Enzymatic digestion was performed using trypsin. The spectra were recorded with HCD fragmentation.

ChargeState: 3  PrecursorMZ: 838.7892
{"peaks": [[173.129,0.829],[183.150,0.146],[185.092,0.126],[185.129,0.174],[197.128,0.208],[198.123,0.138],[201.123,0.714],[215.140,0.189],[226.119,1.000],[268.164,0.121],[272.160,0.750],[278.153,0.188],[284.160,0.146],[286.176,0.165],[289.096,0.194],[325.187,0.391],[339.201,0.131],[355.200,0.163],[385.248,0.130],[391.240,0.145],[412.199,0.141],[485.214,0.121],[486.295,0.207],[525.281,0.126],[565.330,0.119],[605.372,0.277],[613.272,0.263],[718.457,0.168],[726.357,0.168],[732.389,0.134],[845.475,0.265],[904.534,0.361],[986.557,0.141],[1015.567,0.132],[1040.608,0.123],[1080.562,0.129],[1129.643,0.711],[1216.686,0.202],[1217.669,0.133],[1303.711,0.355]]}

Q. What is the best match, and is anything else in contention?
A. SIALTPQVC[+57.0215]GALSSPQWITLLMK
Estimated confidence: 0.99

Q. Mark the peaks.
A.
- 173.13: a2
- 185.09: int SP
- 185.13: int IA
- 197.13: int LT-H2O
- 198.12: int PQ-CO
- 201.12: b2
- 215.14: int LT
- 226.12: int PQ
- 272.16: b3
- 278.15: y2
- 286.18: int ALT
- 289.10: int C[+57.0215]GA
- 325.19: int PQV
- 385.25: b4
- 391.24: y3
- 412.20: int PQW
- 486.30: b5
- 565.33: y9++
- 605.37: y5
- 718.46: y6
- 904.53: y7
- 1015.57: y8-NH3
- 1080.56: b11-H2O
- 1129.64: y9
- 1216.69: y10
- 1303.71: y11

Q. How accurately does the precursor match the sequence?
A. Calculated m/z: 838.7868; error: +2.9 ppm.

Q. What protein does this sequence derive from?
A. E3 ubiquitin-protein ligase HERC2 (HERC2, O95714), residues 2032 to 2054.

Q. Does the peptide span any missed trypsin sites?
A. No missed cleavages.

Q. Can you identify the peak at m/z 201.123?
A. That peak, m/z 201.123, is b2: the first 2 residues (SI), charge 1+.